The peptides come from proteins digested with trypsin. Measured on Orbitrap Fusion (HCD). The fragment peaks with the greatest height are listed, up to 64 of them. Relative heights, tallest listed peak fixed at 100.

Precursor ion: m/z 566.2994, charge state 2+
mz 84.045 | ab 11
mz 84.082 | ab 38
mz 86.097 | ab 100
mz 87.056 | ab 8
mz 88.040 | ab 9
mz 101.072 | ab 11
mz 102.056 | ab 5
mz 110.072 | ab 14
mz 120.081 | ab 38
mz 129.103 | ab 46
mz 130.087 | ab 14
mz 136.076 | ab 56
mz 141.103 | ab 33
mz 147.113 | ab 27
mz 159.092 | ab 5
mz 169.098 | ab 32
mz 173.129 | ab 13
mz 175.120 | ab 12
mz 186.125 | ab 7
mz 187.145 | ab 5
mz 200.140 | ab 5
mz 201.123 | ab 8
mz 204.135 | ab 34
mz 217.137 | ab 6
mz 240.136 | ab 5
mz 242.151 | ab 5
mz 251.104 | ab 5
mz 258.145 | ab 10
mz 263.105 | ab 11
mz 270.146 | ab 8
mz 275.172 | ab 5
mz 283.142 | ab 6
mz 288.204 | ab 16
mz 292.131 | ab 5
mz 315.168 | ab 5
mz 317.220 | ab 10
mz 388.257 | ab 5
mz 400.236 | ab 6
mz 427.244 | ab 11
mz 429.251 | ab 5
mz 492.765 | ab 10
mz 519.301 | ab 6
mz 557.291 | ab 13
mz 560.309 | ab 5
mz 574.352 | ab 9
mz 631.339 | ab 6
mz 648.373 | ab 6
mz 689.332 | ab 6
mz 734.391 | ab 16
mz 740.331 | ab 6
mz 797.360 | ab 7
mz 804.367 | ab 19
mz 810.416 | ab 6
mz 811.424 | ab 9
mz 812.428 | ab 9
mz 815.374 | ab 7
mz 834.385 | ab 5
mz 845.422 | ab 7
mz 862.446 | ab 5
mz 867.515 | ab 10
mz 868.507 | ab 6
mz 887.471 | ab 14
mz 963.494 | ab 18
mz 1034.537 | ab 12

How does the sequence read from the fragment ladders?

Charge 2+ and m/z 566.2994 put the neutral mass of the precursor at 1130.584 Da.

y series | from C-terminus | start H2O + H+ (19.018):
y1 147.113: +128.095 = K
y2 204.135: +57.022 = G
y3 317.220: +113.085 = L/I
y ion 574.352: +257.132 = maybe A + W, or E + K, or R + T; order not shown
y ion 734.391: +160.039 = C(+57.02)
y ion 862.446: +128.055 = Q
y ion 963.494: +101.048 = T
y ion 1034.537: +71.043 = A
From the last y ion up to MH+: 97.05 = P

b series, N-terminal residue first, counted from a proton (1.007):
b2 169.098: +168.091 = maybe A + P; order not shown
b3 270.146: +101.048 = T
b ion 815.374: +545.228 = a gap of unknown composition
Last b ion to MH+ minus water: 298.21 = a gap of unknown composition

The steps fix PATQC[Carbamidomethyl](257.132 Da)LGK, where a mass stands for residues that they leave open. L = Leu or Ile.

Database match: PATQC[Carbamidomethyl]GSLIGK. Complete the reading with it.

The gap of 257.132 is GSL, calculated 257.138.
Peptide mass: 1130.575 Da (calculated).

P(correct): 0.99
Fragment assignments:
- Imm-Q-NH3, 84.045
- Imm-K-NH3, 84.082
- Imm-L/I, 86.097
- Imm-Q, 101.072
- y1-H2O, 129.103
- y1-NH3, 130.087
- a2, 141.103
- y1, 147.113
- b2, 169.098
- internal SL-CO, 173.129
- y2-H2O, 186.125
- internal SL, 201.123
- y2, 204.135
- internal GSL-H2O, 240.136
- a3, 242.151
- internal GSL, 258.145
- b3, 270.146
- y3, 317.220
- prec-H2O++, 557.291
- y6, 574.352
- y7, 734.391
- b8-H2O, 797.360
- b8, 815.374
- y8-NH3, 845.422
- y8, 862.446
- y9, 963.494
- y10, 1034.537